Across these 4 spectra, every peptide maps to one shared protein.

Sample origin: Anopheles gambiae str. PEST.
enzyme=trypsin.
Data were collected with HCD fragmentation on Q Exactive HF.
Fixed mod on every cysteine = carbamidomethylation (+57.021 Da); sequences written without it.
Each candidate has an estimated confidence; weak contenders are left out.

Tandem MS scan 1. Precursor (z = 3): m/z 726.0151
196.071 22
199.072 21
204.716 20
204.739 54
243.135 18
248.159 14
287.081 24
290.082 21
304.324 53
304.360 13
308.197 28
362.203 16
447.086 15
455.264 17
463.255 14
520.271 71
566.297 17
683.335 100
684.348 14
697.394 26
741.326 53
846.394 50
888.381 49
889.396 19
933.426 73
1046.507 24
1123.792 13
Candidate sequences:
- GSCEPPIFLELSYYGTNTK, probability 0.99
Fragment assignments:
- int(LE), 243.135
- y2, 248.159
- b3-H2O, 287.081
- int(CE), 290.082
- int(PPI), 308.197
- y3, 362.203
- int(PPIF), 455.264
- y4, 463.255
- y5, 520.271
- y6, 683.335
- int(PPIFLE), 697.394
- b7, 741.326
- y7, 846.394
- b8, 888.381
- y8, 933.426
- y9, 1046.507

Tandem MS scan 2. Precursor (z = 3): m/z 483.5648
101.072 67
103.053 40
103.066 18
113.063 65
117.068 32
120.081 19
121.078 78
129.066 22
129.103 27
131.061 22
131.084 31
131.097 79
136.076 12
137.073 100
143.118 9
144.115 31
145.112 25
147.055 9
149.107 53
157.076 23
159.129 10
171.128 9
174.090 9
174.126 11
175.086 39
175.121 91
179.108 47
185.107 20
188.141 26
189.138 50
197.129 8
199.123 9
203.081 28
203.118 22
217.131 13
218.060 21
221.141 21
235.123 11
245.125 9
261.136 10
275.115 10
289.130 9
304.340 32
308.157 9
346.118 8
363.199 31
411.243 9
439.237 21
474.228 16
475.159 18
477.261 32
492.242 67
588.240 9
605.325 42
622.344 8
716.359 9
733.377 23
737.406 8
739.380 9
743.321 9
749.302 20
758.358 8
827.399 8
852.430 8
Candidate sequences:
- GCQELQQLETSR, probability 0.99
Fragment assignments:
- imm Q, 101.072
- y1, 175.121
- b2, 218.060
- y2-NH3, 245.125
- b3, 346.118
- y3, 363.199
- y4-H2O, 474.228
- b4, 475.159
- y4, 492.242
- b5, 588.240
- y5, 605.325
- y6-NH3, 716.359
- y6, 733.377

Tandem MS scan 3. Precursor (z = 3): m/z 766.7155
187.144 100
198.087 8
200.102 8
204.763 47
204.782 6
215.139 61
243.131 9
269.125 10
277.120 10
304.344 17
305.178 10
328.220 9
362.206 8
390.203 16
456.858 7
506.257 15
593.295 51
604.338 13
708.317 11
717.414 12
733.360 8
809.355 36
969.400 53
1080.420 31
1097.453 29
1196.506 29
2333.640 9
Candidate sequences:
- TLIEFIAQSVVQCTDSGSGGTK, probability 0.99
Fragment assignments:
- a2, 187.144
- int(AQ), 200.102
- b2, 215.139
- int(IE), 243.131
- int(EF), 277.120
- y3, 305.178
- b3, 328.220
- y4, 362.206
- int(IEF), 390.203
- y6, 506.257
- y7, 593.295
- b5, 604.338
- y8, 708.317
- b6, 717.414
- y9, 809.355
- y10, 969.400
- y11-NH3, 1080.420
- y11, 1097.453
- y12, 1196.506

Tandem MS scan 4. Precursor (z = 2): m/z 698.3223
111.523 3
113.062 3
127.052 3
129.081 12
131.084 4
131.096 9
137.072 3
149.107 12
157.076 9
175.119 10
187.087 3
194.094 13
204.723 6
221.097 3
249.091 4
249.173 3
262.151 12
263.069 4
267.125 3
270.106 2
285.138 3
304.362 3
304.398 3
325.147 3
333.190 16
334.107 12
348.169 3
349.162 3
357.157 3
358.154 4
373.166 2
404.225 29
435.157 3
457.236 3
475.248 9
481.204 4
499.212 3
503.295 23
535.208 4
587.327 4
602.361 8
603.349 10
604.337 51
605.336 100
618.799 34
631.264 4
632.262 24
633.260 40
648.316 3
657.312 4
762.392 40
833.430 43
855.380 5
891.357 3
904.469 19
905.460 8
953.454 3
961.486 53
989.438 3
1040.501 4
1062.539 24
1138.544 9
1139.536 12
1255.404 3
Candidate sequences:
- ADM(ox)TGAACVVAASR, probability 0.99
Fragment assignments:
- y1, 175.119
- y2, 262.151
- b3-CH4SO, 270.106
- y3, 333.190
- b3, 334.107
- y4, 404.225
- b4, 435.157
- b6-CH4SO, 499.212
- y5, 503.295
- y6, 602.361
- y7, 762.392
- y8, 833.430
- y9, 904.469
- y10, 961.486
- y11, 1062.539

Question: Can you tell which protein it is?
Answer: Cytosol aminopeptidase (1281173, Q7PYI2).

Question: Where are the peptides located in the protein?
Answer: GCQELQQLETSR (138-149), GSCEPPIFLELSYYGTNTK (268-286), ADMTGAACVVAASR (317-330), TLIEFIAQSVVQCTDSGSGGTK (520-541).

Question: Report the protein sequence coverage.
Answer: 67 of 552 residues, which is 12%.